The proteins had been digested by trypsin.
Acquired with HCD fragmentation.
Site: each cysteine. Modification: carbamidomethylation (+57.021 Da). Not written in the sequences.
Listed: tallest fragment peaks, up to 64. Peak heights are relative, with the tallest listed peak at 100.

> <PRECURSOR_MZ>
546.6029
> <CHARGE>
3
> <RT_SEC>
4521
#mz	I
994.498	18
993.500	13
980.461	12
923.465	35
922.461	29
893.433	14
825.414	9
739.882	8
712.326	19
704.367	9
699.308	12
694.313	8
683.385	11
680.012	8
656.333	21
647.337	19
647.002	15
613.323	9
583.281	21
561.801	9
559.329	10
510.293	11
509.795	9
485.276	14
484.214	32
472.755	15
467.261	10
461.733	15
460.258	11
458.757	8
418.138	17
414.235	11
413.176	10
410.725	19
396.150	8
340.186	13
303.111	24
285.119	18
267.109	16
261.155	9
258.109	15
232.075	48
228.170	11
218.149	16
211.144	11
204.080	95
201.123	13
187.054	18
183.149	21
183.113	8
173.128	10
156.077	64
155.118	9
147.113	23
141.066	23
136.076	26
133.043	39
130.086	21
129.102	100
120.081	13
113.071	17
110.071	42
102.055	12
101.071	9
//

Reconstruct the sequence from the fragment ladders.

Since the precursor at m/z 546.6029 has charge 3+, its neutral mass is 1636.787 Da.

Beginning at water plus a proton (19.018), read the y ions from the C-terminus:
y1 156.077: +137.059 = H
y2 285.119: +129.042 = E
y3 413.176: +128.057 = Q
y4 484.214: +71.038 = A
y5 583.281: +99.067 = V
y6 712.326: +129.045 = E
y7 825.414: +113.088 = L/I
y8 922.461: +97.047 = P
y9 993.500: +71.039 = A
Gap between the last y ion and the whole peptide (MH+): 644.29 = residues not identified by this step

b fragments, read from the N-terminus, starting with one proton (1.007):
b2 232.075: +231.068 = a mass that would fit A + C(+57.02)
b3 303.111: +71.036 = A
b4 418.138: +115.027 = D

The complement of y 993.500 lies 227.16 from b 418.138: a mass that would fit K + V

Combined: [231.068]AD[227.16]APLEVAQEH. These steps give only the mass of each gap. L stands for leucine or isoleucine, which have the same mass.

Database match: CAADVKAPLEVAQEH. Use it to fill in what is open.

C(cam)A accounts for the 231.068 gap (calc. 231.068).
VK accounts for the 227.16 gap (calc. 227.163).
Calculated mass 1636.788 Da; observed 1636.787 Da.

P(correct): 0.99
Annotation: 156.08: y1 +H | 285.12: y2 +E | 413.18: y3 +Q | 484.21: y4 +A | 583.28: y5 +V | 712.33: y6 +E | 825.41: y7 +L | 922.46: y8 +P | 461.73: y8(2+) | 993.50: y9 +A | 232.08: b2 +CA | 303.11: b3 +A | 418.14: b4 +D | 267.11: y2-18 | 396.15: y3-17 | 694.31: y6-18 | 699.31: b7-17 | 133.04: a1 | 204.08: a2 | 183.15: internal PL-28 | 211.14: internal PL | 228.17: internal VK | 258.11: internal QE | 340.19: internal PLE | 414.24: internal ADVK | 510.29: internal PLEVA | 101.07: Imm-Q | 102.06: Imm-E | 110.07: Imm-H